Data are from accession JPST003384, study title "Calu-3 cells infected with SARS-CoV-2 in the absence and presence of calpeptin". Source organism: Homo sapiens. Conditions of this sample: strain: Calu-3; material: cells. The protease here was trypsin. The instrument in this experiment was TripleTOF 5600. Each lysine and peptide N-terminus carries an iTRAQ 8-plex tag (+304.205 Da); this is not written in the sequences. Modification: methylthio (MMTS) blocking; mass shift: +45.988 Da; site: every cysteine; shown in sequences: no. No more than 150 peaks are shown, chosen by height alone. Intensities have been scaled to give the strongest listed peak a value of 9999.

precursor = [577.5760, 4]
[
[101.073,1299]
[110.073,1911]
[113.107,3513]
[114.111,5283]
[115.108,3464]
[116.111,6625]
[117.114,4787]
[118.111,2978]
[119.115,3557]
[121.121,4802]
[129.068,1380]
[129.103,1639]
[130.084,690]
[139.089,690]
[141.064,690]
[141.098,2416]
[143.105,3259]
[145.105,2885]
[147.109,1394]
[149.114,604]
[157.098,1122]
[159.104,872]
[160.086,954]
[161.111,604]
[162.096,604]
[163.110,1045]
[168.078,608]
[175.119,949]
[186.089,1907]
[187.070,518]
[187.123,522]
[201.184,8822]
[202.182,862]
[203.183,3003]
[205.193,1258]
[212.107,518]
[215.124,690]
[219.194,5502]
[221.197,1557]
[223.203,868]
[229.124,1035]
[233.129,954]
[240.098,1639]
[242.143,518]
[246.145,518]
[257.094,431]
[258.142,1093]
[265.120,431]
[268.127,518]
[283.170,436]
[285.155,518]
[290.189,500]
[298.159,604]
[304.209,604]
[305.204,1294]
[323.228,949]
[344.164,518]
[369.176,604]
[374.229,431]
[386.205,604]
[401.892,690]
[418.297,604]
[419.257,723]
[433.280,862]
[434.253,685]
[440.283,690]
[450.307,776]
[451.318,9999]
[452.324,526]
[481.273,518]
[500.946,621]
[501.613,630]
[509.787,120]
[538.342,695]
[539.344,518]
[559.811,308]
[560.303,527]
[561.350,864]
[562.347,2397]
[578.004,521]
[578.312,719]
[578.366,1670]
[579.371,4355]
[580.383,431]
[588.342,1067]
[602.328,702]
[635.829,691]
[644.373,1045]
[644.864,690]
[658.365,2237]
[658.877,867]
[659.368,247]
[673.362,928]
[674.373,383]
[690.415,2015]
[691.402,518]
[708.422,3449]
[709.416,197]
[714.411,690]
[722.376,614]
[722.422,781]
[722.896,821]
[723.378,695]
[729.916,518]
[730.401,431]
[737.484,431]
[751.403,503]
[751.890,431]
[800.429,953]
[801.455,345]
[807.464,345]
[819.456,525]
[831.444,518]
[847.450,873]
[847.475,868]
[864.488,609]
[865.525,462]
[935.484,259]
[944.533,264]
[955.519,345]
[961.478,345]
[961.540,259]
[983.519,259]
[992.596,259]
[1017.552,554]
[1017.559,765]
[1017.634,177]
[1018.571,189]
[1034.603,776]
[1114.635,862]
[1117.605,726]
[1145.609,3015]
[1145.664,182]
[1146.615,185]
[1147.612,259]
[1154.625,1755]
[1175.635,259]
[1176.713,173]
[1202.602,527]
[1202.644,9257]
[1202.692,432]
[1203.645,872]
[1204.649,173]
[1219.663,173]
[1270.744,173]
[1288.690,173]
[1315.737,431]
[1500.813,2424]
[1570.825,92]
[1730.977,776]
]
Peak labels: 451.318 (y1 +K), 579.371 (y2 +Q), 290.189 (y2^2), 708.422 (y3 +E), 847.450 (b4), 1017.559 (b6 +LG), 1145.609 (b7 +Q), 1202.644 (b8 +G), 1315.737 (b9 +L), 658.365 (b9^2), 1500.813 (b11 +QG), 800.429 (b12^2 +V), 562.347 (y2-NH3), 691.402 (y3-NH3), 847.475 (y5-NH3), 1145.664 (y8-NH3), 722.422 (y11-NH3^2), 690.415 (a3), 819.456 (a4), 285.155 (int(QGV)), 113.107 (reporter), 114.111 (reporter), 115.108 (reporter), 116.111 (reporter), 117.114 (reporter), 118.111 (reporter), 119.115 (reporter), 121.121 (reporter), 452.324 (y1 M+1), 1018.571 (b6 M+1), 1146.615 (b7 M+1), 1147.612 (b7 M+2), 1203.645 (b8 M+1), 1204.649 (b8 M+2)
What it could be:
1) QREELGQGLQGVEQK: 99%
Elemental formula: C84[13C]14H167N29[15N]2O32; Intensity explained: 45%; Protein's organism: Homo sapiens; Neutral mass: 2306.275 Da; Residues whose order the peaks leave open: Q1-E4, L5-G6, Q10-G11